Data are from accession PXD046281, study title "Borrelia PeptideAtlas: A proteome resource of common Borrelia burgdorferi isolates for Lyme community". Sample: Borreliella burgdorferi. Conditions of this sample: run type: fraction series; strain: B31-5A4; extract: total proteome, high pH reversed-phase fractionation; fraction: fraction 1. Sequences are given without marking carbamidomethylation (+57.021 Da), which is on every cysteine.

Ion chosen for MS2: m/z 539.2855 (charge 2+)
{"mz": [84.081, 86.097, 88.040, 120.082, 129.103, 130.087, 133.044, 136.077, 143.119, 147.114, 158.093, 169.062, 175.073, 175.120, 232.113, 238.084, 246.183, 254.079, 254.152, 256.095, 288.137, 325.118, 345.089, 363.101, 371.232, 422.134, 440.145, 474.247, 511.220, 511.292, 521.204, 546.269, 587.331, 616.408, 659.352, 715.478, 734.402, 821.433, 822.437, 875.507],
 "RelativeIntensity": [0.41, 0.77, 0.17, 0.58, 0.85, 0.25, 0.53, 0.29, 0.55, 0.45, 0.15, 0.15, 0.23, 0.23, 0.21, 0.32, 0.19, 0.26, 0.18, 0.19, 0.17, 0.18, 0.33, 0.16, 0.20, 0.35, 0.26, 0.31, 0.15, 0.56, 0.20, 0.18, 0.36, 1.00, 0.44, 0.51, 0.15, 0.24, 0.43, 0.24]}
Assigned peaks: none
Best match: not identified
Observed mass: 1076.556 Da